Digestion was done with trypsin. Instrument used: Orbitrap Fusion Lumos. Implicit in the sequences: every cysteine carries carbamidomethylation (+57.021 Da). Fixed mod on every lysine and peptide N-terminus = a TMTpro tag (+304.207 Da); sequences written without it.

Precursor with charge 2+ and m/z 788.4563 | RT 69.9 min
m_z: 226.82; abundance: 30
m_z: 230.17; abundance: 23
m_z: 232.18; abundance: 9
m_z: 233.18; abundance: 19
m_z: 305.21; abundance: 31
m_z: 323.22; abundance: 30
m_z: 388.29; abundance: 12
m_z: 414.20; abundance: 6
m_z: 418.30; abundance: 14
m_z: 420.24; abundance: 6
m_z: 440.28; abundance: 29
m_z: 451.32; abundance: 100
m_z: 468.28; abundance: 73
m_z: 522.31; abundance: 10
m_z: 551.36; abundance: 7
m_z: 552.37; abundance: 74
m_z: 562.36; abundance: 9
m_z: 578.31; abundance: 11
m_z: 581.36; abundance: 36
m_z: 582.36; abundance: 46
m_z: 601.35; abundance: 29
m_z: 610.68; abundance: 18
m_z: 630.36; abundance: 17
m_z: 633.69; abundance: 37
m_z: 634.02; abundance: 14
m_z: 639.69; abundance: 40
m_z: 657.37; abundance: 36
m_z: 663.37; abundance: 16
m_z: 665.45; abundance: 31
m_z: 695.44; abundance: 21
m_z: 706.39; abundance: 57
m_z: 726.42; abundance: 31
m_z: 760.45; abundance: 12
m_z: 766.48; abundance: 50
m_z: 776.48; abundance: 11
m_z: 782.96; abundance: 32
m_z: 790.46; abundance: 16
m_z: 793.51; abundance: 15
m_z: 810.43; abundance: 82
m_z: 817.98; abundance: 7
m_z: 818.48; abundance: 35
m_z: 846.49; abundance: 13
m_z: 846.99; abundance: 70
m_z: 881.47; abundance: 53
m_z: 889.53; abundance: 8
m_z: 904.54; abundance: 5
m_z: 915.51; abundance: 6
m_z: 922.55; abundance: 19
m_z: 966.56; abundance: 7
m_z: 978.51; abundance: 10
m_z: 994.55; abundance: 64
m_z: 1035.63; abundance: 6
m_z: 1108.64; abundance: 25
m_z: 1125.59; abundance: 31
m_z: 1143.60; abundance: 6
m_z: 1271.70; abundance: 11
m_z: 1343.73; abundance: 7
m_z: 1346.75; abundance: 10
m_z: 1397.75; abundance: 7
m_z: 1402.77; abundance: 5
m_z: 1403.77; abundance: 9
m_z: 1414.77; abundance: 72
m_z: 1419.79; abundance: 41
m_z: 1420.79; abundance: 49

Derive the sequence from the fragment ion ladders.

In neutral form, the 2+ precursor at m/z 788.4563 has a mass of 1574.898 Da.

y ladder, read from the C-terminal end, beginning with water plus a proton (19.018):
y1 451.32: +432.30 = K(+304.21)
y2 582.36: +131.04 = M
y3 695.44: +113.08 = L/I
y4 766.48: +71.04 = A
y ion 1108.64: +342.16 = a gap (residues unknown)
From the last y ion to the intact peptide (MH+): 467.27 = Y with the terminal +304.21

b ions in order from the N-terminus, measured from a proton (1.007):
b1 468.28: +467.27 = Y with the terminal +304.21
b2 581.36: +113.08 = L/I
b4 810.43: +229.07 = tentatively D + N, order unknown
b5 881.47: +71.04 = A
b6 994.55: +113.08 = L/I
b7 1125.59: +131.04 = M
Step from the last b ion to MH+ less water: 432.30 = K(+304.21)

Partial sequence: YL{229.07}ALMK. Any L could be I.

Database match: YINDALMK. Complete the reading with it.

The gap of 229.07 is ND, calculated 229.070.
The peptide's calculated mass is 1574.899 Da.

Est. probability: 99%
What each peak is:
305.21 → cleaved tag
414.20 → int(INDA)
440.28 → a1
451.32 → y1
468.28 → b1
581.36 → b2
582.36 → y2
695.44 → y3
766.48 → y4
810.43 → b4
881.47 → b5
966.56 → a6
994.55 → b6
1108.64 → y7
1125.59 → b7